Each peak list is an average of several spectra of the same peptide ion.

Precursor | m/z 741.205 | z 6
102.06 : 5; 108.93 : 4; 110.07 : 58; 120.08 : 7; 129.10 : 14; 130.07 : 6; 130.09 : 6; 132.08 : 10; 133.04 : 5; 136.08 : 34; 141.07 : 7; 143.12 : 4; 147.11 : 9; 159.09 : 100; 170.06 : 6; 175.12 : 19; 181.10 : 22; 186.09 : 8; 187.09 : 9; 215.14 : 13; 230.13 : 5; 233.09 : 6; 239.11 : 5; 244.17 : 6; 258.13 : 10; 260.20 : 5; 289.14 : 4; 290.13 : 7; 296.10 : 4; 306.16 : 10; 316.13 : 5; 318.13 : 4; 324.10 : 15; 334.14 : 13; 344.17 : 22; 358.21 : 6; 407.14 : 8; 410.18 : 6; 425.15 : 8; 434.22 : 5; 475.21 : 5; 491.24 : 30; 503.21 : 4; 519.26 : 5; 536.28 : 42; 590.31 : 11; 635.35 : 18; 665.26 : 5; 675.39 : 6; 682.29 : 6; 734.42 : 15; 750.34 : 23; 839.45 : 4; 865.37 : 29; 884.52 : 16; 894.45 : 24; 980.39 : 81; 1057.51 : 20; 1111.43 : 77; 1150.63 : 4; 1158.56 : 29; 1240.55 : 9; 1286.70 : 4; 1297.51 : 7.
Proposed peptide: WATHGEPSEVNAHPHVSEHIVVVHN(deam)GIIEN(deam)HEPLREELK
Estimated confidence: 25%
Lower-ranked matches: WATHGEPSEVN(deam)AHPHVSEHIVVVHN(deam)GIIENHEPLREELK [20%]; WATHGEPSEVN(deam)AHPHVSEHIVVVHNGIIEN(deam)HEPLREELK [15%]; something else [40%]
Peak annotations for the first candidate: 102.06 -> imm E | 110.07 -> imm H | 129.10 -> y(1)-H2O | 130.09 -> y(1)-NH3 | 147.11 -> y(1) | 159.09 -> imm W | 230.13 -> a(2) | 258.13 -> b(2) | 260.20 -> y(2) | 306.16 -> internal AHP | 682.29 -> b(6) | 839.45 -> y(14)^2 | 884.52 -> y(7) | 1150.63 -> y(9)

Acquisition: The sample material stems from Escherichia coli. Tandem mass spectra were obtained by HCD.